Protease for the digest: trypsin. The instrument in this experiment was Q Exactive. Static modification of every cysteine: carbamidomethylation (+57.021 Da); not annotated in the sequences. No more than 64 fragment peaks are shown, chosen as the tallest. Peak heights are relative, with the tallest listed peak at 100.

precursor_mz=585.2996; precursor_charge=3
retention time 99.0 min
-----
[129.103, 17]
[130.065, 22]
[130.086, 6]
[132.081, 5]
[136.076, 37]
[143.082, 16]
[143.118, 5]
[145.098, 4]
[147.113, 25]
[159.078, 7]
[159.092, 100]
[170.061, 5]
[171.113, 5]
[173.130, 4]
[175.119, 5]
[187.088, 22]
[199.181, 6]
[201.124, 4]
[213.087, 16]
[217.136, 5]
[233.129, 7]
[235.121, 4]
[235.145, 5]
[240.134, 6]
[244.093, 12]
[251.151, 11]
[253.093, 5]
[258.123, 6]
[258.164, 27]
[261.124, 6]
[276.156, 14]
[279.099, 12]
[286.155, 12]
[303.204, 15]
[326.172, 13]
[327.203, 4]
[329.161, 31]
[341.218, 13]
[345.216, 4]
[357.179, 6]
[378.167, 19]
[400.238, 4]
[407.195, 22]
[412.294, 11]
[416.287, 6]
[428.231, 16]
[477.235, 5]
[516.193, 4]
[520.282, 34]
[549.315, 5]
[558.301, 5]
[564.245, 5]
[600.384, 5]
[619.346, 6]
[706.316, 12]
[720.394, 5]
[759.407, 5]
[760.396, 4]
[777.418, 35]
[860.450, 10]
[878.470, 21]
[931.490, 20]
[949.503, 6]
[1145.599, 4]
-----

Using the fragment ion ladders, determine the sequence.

The 3+ precursor ion, m/z 585.2996, has neutral mass 1752.877 Da.

Stepping through the y ions from the C-terminus, beginning from water plus a proton (19.018):
y1 147.113: +128.095 = K
y2 276.156: +129.043 = E
y3 407.195: +131.039 = M
y4 520.282: +113.087 = L/I
y5 619.346: +99.064 = V
y6 720.394: +101.048 = T
y7 777.418: +57.024 = G
y8 878.470: +101.052 = T
y9 949.503: +71.033 = A
Going from the last y ion to the whole peptide (MH+): 804.38 = an open gap

b series read N-terminus first; origin at a proton (1.007):
b2 143.082: +142.075 = perhaps A + A
b3 329.161: +186.079 = W
b4 428.231: +99.070 = V
b6 706.316: +278.085 = a gap that fits D + Y, or M + M(+15.99) (order open)

The complement of y 949.503 lies 99.07 from b 706.316: V

Reading, N- to C-terminus: <gap 142.075>WV<gap 278.085>VATGTVLMEK (unresolved stretches are given as masses). L is written for L/I.

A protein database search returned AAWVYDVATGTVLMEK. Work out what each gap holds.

- AA: calculated 142.074, observed 142.075
- YD: calculated 278.090, observed 278.085
Whole peptide: calculated 1752.876 Da, measured 1752.877.

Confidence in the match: near certain, 99%
Identified fragments: 129.103 is y1-H2O+ | 130.086 is y1-NH3+ | 136.076 is immonium Y | 143.082 is b2+ | 143.118 is internal VA-CO | 147.113 is y1+ | 159.078 is internal TG | 159.092 is immonium W | 171.113 is internal VA | 173.130 is internal TV-CO | 201.124 is internal TV | 258.123 is internal AW | 276.156 is y2+ | 279.099 is internal YD | 286.155 is internal WV | 329.161 is b3+ | 378.167 is internal VYD | 400.238 is a4+ | 407.195 is y3+ | 428.231 is b4+ | 477.235 is internal VYDV | 520.282 is y4+ | 564.245 is internal WVYD | 619.346 is y5+ | 706.316 is b6+ | 720.394 is y6+ | 759.407 is y7-H2O+ | 760.396 is y7-NH3+ | 777.418 is y7+ | 860.450 is y8-H2O+ | 878.470 is y8+ | 931.490 is y9-H2O+ | 949.503 is y9+ | 1145.599 is y11-H2O+